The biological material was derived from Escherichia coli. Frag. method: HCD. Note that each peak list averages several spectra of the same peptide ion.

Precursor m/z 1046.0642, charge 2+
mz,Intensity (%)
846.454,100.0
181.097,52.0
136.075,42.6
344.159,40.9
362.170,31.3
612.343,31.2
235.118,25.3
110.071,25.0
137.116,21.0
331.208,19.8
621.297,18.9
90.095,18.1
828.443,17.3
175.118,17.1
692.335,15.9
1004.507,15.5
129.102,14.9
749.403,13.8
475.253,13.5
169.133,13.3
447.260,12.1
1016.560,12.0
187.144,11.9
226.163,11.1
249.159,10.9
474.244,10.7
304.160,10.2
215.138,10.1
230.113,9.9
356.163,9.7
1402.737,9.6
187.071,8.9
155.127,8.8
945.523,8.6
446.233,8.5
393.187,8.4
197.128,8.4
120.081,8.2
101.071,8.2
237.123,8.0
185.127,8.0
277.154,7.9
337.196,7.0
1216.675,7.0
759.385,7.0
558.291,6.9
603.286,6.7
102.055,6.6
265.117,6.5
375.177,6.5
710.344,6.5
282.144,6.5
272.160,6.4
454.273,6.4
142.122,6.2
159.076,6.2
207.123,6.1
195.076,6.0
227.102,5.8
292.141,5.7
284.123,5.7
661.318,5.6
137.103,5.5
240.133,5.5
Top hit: LTPTYLGESIAVPHGTVEAK[+8.0142] [99%]
Monoisotopic mass: 2090.1139 Da; Explained intensity: 55%; Species: Escherichia coli; Residues whose order the peaks leave open: L1-T2, P3-L6, G7-E8, S9-I10, G15-T16, V17-E18
Interpreted peaks: 155.127 = y1; 226.163 = y2; 454.273 = y4; 612.343 = y6; 749.403 = y7; 846.454 = y8; 945.523 = y9; 1016.560 = y10; 1216.675 = y12; 1402.737 = y14; 215.138 = b2; 137.116 = y1-H2O; 337.196 = y3-H2O; 828.443 = y8-H2O; 197.128 = b2-H2O; 558.291 = b5-H2O; 187.144 = a2; 272.160 = int. SIA; 292.141 = int. PHG; 344.159 = int. PTY-H2O; 362.170 = int. PTY; 393.187 = int. PHGT; 475.253 = int. PTYL; 621.297 = int. PHGTVE; 661.318 = int. PTYLGE; 102.055 = immonium E; 110.071 = immonium H; 136.075 = immonium Y